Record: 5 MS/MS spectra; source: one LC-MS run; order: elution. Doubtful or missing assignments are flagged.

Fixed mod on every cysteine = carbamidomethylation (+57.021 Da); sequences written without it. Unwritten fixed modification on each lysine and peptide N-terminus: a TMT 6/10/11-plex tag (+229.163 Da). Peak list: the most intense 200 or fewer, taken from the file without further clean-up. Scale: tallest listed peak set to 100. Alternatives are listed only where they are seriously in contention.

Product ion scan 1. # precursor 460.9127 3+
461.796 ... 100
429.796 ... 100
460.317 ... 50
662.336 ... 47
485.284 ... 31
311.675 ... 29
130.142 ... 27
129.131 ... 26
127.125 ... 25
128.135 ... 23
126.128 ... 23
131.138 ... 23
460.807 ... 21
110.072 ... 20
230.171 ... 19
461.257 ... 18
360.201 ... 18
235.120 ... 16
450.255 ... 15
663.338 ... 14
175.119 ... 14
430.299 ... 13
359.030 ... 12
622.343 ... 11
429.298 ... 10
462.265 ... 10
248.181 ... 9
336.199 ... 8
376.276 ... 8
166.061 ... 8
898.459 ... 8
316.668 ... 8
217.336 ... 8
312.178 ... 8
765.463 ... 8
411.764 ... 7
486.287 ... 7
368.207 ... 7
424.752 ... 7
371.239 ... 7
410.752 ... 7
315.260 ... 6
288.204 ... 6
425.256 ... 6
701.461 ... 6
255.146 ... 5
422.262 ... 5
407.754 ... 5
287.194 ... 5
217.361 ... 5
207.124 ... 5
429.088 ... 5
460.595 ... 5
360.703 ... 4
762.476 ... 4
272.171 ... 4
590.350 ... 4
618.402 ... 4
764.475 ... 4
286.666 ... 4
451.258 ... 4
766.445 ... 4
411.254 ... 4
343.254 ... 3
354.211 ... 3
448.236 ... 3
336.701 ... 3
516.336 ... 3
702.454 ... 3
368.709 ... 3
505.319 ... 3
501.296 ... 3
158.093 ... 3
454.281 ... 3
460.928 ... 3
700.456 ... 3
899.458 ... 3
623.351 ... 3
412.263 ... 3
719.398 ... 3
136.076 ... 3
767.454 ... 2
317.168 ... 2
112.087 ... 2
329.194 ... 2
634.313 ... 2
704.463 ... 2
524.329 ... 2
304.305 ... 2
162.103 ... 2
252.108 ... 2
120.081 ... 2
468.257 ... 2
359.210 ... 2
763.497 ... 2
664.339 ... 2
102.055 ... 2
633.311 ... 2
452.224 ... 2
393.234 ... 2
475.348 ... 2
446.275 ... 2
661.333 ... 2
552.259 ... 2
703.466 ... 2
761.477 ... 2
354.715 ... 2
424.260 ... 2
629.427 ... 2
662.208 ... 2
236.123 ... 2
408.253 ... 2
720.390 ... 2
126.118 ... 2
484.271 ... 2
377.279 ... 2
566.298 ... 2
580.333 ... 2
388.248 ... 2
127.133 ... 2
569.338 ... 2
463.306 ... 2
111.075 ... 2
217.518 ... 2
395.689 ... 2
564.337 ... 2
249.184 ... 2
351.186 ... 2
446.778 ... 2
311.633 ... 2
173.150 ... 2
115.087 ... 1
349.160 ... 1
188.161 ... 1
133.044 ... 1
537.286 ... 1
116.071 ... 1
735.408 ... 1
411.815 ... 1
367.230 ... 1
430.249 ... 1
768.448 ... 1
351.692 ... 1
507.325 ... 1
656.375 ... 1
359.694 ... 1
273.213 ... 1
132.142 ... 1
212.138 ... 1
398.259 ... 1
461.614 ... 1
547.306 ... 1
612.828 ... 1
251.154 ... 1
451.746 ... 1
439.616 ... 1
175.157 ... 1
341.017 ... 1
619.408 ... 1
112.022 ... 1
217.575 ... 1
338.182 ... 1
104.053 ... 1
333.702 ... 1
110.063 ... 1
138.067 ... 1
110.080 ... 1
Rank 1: GYPDPHNVPR
Confidence: 0.99
Peak annotations:
immonium H 110.07
immonium H M+1 111.08
immonium R-NH3 112.09
reporter 126.12
reporter 126.13
reporter 127.13
reporter 127.13
reporter 128.14
reporter 129.13
reporter 130.14
reporter 131.14
reporter M+1 132.14
immonium Y 136.08
y1-NH3 158.09
y1 175.12
whole tag 230.17
y2-NH3 255.15
y2 272.17
b1 287.19
y5++ 311.68
y5++ M+1 312.18
internal PHN 349.16
y3-NH3 354.21
y6++ 360.20
y6++ M+1 360.70
y3 371.24
a2 422.26
b2 450.26
b2 M+1 451.26
y4-NH3 468.26
y4 485.28
y4 M+1 486.29
b3 547.31
y5 622.34
y5 M+1 623.35
b4 662.34
b4 M+1 663.34
b4 M+2 664.34
y6 719.40

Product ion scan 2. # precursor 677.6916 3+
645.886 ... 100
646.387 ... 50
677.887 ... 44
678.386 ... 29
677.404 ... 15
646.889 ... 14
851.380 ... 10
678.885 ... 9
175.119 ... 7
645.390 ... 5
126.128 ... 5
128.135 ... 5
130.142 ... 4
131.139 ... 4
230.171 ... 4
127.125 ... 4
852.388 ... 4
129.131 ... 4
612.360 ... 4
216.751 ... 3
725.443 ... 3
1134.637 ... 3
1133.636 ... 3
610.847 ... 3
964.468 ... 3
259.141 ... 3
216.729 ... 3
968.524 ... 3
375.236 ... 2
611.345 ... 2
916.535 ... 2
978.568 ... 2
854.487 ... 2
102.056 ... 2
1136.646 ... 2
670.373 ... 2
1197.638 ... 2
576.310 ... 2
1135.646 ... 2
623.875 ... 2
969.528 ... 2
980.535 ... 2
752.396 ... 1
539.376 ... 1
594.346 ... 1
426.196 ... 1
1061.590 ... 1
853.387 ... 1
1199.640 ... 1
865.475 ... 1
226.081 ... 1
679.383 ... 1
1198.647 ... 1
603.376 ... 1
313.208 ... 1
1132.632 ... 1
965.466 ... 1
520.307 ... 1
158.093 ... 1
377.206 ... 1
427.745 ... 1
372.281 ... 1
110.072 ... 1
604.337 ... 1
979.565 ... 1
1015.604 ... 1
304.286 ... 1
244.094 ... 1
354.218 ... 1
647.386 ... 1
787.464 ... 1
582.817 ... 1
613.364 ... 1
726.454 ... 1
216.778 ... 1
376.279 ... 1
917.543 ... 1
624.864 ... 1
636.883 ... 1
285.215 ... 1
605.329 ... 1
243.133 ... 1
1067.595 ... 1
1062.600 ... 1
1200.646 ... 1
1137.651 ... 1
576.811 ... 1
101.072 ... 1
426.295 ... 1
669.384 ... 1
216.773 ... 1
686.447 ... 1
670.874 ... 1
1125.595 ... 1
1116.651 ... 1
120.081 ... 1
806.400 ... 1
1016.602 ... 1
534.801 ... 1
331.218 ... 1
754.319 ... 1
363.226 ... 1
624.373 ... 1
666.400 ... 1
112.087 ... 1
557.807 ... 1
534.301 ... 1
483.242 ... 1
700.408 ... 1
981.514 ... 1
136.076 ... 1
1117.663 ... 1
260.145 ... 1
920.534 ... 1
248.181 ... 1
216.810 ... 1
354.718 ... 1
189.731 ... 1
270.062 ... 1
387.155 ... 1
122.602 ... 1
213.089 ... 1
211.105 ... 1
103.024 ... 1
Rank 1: TPPSLENVLPQCYQR
Confidence: 0.99
Peak annotations:
immonium Q 101.07
immonium E 102.06
immonium R-NH3 112.09
reporter 126.13
reporter 127.13
reporter 128.14
reporter 129.13
reporter 130.14
reporter 131.14
immonium Y 136.08
y1-NH3 158.09
y1 175.12
whole tag 230.17
b1 331.22
y6++ 426.20
b4-H2O 594.35
b4 612.36
b4 M+1 613.36
b5 725.44
y5 754.32
y6 851.38
y6 M+1 852.39
y6 M+2 853.39
b6 854.49
y7 964.47
y7 M+1 965.47
b7 968.52
b7 M+1 969.53
b8 1067.60

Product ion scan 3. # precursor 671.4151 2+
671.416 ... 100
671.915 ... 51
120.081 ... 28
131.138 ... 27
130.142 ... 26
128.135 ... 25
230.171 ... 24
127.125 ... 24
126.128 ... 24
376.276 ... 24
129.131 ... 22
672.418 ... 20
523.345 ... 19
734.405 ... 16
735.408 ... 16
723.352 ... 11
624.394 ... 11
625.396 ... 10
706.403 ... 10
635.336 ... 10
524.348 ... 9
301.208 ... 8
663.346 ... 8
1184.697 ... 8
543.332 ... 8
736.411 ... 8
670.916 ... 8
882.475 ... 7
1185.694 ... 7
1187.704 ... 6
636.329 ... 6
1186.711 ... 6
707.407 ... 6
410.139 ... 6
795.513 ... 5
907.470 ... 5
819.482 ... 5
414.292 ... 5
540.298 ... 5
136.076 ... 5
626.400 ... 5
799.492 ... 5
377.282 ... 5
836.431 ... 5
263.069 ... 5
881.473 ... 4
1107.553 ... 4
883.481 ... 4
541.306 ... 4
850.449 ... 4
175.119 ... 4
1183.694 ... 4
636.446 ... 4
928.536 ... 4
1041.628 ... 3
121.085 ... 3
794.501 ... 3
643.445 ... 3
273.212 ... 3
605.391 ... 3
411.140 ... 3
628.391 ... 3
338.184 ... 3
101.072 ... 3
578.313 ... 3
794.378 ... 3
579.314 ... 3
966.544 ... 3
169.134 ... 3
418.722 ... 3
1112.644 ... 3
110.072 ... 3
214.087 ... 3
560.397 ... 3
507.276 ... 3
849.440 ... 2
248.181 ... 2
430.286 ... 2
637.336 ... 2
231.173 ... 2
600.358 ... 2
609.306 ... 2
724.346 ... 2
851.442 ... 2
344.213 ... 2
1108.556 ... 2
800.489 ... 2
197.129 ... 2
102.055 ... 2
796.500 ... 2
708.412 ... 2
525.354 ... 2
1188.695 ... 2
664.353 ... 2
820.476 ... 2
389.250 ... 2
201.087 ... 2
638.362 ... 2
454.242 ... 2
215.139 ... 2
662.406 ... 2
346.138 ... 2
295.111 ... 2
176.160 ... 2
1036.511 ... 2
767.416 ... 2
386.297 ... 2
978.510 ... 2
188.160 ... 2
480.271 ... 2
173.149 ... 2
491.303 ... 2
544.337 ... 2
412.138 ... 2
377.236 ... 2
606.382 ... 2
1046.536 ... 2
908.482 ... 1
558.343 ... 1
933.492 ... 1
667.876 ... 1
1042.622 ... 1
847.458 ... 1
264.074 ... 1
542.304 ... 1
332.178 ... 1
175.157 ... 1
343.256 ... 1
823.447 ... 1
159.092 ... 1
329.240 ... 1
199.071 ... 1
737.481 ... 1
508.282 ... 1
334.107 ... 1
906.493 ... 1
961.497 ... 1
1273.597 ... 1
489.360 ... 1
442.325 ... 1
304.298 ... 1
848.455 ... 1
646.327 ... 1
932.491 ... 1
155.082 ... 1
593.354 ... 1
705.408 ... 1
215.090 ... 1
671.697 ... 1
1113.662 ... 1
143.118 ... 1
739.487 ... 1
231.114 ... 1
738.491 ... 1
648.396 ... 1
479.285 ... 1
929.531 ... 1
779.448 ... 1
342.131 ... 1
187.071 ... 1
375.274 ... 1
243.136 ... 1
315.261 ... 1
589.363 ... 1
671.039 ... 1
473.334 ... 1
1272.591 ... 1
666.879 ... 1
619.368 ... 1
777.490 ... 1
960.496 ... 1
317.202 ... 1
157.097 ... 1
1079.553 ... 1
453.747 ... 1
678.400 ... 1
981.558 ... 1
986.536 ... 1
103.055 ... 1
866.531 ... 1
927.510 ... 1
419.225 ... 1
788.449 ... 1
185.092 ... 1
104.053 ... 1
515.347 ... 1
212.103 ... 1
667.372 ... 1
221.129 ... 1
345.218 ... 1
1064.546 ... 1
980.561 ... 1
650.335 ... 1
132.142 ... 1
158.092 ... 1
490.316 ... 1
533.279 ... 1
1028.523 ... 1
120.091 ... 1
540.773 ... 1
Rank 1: ALEYIFK
Confidence: 0.55
Alternatives: ALEYLFK (prob. 0.45)
Peak annotations (best match):
immonium E 102.06
immonium F 120.08
immonium F M+1 121.09
reporter 126.13
reporter 127.13
reporter 128.14
reporter 129.13
reporter 130.14
reporter 131.14
reporter M+1 132.14
immonium Y 136.08
whole tag 230.17
whole tag M+1 231.17
a1 273.21
b1 301.21
y1 376.28
y1 M+1 377.28
a2 386.30
b2 414.29
y2 523.35
y2 M+1 524.35
y2 M+2 525.35
b3 543.33
b3 M+1 544.34
precursor-H2O++ 662.41
precursor++ 671.42
precursor++ M+1 671.92
precursor++ M+2 672.42
a4 678.40
b4 706.40
b4 M+1 707.41
b4 M+2 708.41
y4 799.49
y4 M+1 800.49
b5 819.48
y5 928.54
b6 966.54
y6 1041.63
y6 M+1 1042.62
Probably mixed in: SYENLAAEIMPVEYR, 3+, precursor 672.01. Ions: y1 175.12, y2 338.18, b3 609.31, y5 663.35, b4 723.35, b5 836.43, b6 907.47, b7 978.51, y8 1036.51, b8 1107.55

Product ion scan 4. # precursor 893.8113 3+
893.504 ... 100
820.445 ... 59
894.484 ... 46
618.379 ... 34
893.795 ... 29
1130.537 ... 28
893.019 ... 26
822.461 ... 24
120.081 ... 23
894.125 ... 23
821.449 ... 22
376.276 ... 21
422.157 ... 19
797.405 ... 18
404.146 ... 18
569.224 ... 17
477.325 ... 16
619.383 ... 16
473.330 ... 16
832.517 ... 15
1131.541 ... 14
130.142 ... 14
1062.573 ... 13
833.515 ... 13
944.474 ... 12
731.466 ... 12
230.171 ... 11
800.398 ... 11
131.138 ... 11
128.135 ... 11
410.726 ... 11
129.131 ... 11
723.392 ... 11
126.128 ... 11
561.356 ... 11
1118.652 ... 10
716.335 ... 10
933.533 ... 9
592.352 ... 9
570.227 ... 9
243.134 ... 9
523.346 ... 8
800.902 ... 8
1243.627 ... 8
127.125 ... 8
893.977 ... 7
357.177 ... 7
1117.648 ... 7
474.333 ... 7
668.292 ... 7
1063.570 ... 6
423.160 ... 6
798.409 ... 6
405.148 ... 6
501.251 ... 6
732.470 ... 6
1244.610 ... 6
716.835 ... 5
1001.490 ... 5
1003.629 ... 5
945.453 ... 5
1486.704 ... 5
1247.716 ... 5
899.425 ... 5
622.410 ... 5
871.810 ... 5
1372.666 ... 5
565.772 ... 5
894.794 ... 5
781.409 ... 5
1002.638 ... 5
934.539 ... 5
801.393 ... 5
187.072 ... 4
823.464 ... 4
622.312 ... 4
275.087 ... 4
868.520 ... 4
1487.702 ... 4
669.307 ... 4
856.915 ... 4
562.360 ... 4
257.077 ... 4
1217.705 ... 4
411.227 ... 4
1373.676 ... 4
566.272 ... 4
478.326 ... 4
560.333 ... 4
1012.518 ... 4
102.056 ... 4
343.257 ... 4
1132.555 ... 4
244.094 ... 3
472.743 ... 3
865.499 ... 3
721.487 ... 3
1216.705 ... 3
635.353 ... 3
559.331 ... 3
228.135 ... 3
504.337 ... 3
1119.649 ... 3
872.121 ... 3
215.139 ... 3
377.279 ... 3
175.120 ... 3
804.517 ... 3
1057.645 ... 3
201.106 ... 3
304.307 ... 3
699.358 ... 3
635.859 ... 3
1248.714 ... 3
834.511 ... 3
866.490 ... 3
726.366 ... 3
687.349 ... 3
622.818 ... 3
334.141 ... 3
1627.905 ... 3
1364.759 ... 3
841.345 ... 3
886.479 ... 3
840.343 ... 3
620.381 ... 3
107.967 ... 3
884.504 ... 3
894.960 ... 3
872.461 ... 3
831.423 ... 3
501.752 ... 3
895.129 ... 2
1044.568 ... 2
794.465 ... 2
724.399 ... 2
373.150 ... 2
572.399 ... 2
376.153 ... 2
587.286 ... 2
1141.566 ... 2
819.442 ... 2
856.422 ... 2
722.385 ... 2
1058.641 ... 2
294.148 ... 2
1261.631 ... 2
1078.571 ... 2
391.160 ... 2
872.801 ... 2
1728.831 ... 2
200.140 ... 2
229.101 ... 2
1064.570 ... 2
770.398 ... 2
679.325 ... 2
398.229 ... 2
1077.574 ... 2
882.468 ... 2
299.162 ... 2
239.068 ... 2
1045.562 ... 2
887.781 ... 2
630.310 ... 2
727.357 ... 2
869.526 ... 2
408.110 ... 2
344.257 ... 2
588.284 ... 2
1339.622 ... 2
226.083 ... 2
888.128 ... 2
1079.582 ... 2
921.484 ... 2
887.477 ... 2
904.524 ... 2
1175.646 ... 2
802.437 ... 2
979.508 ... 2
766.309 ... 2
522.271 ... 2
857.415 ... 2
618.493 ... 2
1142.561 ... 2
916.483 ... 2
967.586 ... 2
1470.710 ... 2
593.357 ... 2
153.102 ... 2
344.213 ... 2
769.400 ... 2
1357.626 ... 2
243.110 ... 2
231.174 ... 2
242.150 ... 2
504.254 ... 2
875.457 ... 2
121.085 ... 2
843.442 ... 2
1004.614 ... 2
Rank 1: NPEEAELEDTLNQVM[+15.9949]VVFK
Confidence: 0.90
Peak annotations:
immonium E 102.06
immonium F 120.08
immonium F M+1 121.09
reporter 126.13
reporter 127.13
reporter 128.14
reporter 129.13
reporter 130.14
reporter 131.14
whole tag 230.17
whole tag M+1 231.17
b1 344.21
y1 376.28
y1 M+1 377.28
y2 523.35
y3 622.41
b4 699.36
y4 721.49
b5 770.40
y5-CH4SO 804.52
y5 868.52
y5 M+1 869.53
y13-NH3++ 882.47
precursor-NH3+++ 888.13
b6 899.43
y6 967.59
b7 1012.52
b8 1141.57
b8 M+1 1142.56
b10-H2O 1339.62
b10 1357.63
b11 1470.71

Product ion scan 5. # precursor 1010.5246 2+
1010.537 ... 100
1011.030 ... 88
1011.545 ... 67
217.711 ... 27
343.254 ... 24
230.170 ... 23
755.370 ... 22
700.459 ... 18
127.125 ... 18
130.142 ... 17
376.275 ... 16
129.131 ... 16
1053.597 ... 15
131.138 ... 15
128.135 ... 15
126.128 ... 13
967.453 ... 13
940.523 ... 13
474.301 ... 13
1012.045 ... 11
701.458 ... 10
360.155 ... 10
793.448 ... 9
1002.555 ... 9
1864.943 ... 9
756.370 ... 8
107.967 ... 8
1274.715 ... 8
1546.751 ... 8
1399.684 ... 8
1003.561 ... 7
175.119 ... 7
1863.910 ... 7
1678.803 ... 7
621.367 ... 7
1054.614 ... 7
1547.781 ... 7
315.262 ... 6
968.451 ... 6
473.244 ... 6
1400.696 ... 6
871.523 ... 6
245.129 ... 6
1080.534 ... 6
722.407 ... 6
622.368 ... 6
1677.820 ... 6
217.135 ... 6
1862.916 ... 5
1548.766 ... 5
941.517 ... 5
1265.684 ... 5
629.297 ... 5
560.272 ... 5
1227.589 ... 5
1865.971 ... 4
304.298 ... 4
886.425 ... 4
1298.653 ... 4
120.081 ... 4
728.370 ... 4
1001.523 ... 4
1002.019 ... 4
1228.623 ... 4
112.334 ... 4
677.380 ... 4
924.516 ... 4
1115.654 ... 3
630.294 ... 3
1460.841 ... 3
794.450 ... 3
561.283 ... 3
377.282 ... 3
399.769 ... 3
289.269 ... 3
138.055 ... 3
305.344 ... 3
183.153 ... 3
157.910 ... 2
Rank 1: LMFTAFLPDSTGSFTR
Confidence: 0.99
Peak annotations:
immonium F 120.08
reporter 126.13
reporter 127.13
reporter 128.14
reporter 129.13
reporter 130.14
reporter 131.14
y1 175.12
whole tag 230.17
a1 315.26
b1 343.25
internal FLPD 473.24
b2 474.30
b3 621.37
b3 M+1 622.37
b4 722.41
y7 755.37
y7 M+1 756.37
b5 793.45
b5 M+1 794.45
b6 940.52
y9 967.45
y9 M+1 968.45
precursor-H2O++ 1001.52
precursor-H2O++ M+1 1002.02
b7 1053.60
y10 1080.53
y11 1227.59
b9 1265.68
y12 1298.65
y13 1399.68
y13 M+1 1400.70
y14 1546.75
y15 1677.82

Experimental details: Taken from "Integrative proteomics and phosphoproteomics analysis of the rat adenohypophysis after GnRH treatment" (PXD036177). Taxonomy: Rattus norvegicus. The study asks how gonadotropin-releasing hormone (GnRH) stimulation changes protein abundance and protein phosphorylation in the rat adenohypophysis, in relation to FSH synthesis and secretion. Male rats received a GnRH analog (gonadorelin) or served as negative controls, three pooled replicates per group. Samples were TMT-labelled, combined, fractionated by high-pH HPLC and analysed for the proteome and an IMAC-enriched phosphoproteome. Sample conditions: material: adenohypophysis; multiplexed conditions: negative control and GnRH (gonadorelin) treated. The proteins were cleaved with trypsin. Fragmentation by HCD; spectra measured on Q Exactive HF.